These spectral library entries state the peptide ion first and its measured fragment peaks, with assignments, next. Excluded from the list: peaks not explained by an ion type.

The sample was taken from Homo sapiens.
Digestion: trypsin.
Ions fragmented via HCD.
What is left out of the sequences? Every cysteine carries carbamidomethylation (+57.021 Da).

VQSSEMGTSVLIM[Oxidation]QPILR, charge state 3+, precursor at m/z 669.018
158.091; 8 [y1-NH3+]
175.118; 54 [y1+]
211.106; 15 [b2-NH3+]
228.132; 38 [b2+]
288.201; 14 [y2+]
498.338; 82 [y4+]
593.304; 16 [y16+++]
609.377; 7 [y5-NH3+]
626.395; 65 [y5+]
709.435; 51 [y6-CH4SO+]
773.431; 100 [y6+]
822.518; 46 [y7-CH4SO+]
886.513; 92 [y7+]
889.360; 31 [b9-H2O+]
907.386; 8 [b9+]
935.601; 34 [y8-CH4SO+]
999.601; 55 [y8+]
Estimated confidence: very high, 99%

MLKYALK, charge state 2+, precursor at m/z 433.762
129.102; 64 [y1-H2O+]
130.086; 27 [y1-NH3+]
136.076; 3 [Y immonium]
147.113; 29 [y1+]
207.112; 4 [internal-YA-CO]
217.137; 100 [a2+]
235.107; 13 [internal-YA]
242.186; 12 [y2-H2O+]
245.131; 8 [b2+]
260.196; 14 [y2+]
292.165; 3 [internal-KY]
303.184; 3 [y5-NH3++]
311.699; 3 [y5++]
331.233; 18 [y3+]
348.192; 7 [internal-YAL]
355.216; 1 [b3-H2O+]
363.203; 8 [internal-KYA]
368.241; 5 [y6++]
405.250; 3 [internal-LKY]
476.286; 30 [y4-H2O+]
494.297; 51 [y4+]
518.280; 1 [b4-H2O+]
536.292; 3 [b4+]
607.322; 8 [b5+]
622.391; 69 [y5+]
720.411; 6 [b6+]
735.476; 43 [y6+]
Estimated confidence: very high, 99%

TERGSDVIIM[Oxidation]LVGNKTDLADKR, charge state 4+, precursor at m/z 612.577
175.118; 16 [y1+]
233.131; 8 [internal-IM[Oxidation]-CO]
261.126; 16 [internal-IM[Oxidation]]
301.684; 4 [y5++]
303.213; 84 [y2+]
360.194; 6 [internal-M[Oxidation]LV]
373.175; 5 [b7++]
374.211; 9 [internal-IIM[Oxidation]]
418.239; 5 [y3+]
429.718; 9 [b8++]
486.264; 7 [b9++]
489.280; 9 [y4+]
492.931; 6 [y13+++]
530.626; 8 [y14+++]
559.301; 38 [y10++]
596.579; 11 [precursor-CH4SO++++]
596.828; 8 [precursor-CH4SO++++ isotope]
600.323; 4 [y11-NH3++]
602.360; 17 [y5+]
608.835; 39 [y11++]
646.277; 54 [b6+]
656.367; 3 [y12-H2O++]
656.874; 4 [y12-H2O++ isotope]
665.376; 46 [y12++]
706.895; 25 [y13-CH4SO++]
717.387; 15 [y6+]
730.380; 4 [y13-NH3++]
738.892; 45 [y13++]
745.345; 97 [b7+]
763.436; 15 [y14-CH4SO++]
795.435; 21 [y14++]
818.434; 22 [y7+]
830.437; 14 [a8+]
858.429; 100 [b8+]
943.522; 5 [a9+]
946.532; 5 [y8+]
971.515; 20 [b9+]
1117.591; 13 [y10+]
Estimated confidence: very high, 99%